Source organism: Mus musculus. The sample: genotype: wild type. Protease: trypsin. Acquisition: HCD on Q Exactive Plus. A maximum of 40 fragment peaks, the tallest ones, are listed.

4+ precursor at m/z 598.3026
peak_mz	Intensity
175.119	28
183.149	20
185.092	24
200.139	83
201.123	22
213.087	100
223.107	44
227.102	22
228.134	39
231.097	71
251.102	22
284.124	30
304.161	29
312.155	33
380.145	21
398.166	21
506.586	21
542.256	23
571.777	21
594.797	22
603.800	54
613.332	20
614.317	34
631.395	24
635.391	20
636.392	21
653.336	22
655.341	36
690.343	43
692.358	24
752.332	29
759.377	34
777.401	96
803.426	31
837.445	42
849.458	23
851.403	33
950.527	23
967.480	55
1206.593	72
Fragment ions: 284.124 int APD | 312.155 int PDV | 506.586 y13+++ | 542.256 b6 | 594.797 y10-H2O++ | 603.800 y10++ | 613.332 y5 | 653.336 y11++ | 655.341 b7 | 759.377 y13++ | 849.458 y7 | 1206.593 y10
Call: GGAEVQIFAPDVPQ[Deamidated]MHVIDHTK, fairly high, 85%
Mass error: +3.2 ppm
Observed mass: 2389.181 Da